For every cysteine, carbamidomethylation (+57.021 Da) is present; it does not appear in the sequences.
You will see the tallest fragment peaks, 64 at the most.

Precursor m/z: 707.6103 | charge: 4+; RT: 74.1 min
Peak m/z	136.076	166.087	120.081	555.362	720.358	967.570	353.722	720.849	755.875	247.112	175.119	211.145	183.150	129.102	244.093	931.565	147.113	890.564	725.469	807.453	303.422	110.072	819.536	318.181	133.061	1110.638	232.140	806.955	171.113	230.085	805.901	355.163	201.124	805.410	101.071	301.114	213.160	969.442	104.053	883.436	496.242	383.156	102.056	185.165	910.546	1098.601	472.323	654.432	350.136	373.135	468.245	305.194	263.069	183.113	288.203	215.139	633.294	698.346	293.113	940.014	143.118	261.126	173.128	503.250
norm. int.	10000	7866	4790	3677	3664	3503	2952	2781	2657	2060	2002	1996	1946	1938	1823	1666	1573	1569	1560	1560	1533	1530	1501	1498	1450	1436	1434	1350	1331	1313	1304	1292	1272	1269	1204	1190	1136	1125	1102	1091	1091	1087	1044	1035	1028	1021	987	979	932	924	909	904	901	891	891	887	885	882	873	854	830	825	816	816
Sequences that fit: {"VM(ox)DSGDGVTHTVPIYEGYALPHAILR": "90%"}
Mods: oxidation on M2
Chemical formula: C126H195N33O39S
Monoisotopic mass: 2826.4011 Da
Mass error: +3.9 ppm
Bond coverage: 10 of 25
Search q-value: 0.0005
Neutral mass: 2826.412 Da
Residues the ladder does not order: V1-M2, D3-V12, P13-I14, Y15-E16, G17-Y18, A19-L20, A23-I24
Interpreted peaks:
imm Y 136.076
y6^2+ 353.722
b2 247.112
y1 175.119
y8 890.564
y14^2+ M+1 807.453
imm H 110.072
y10 1110.638
y14^2+ 806.955
b18^2+ 969.442
imm M 104.053
imm E 102.056
y4 472.323
int(YEG) 350.136
y12^3+ 468.245
y5^2+ 305.194
b2-CH4SO 183.113
y2 288.203
int(PIYE) 503.250

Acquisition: Species in the dataset: Homo sapiens and Mus musculus. Cleaved with trypsin. Ions fragmented via HCD.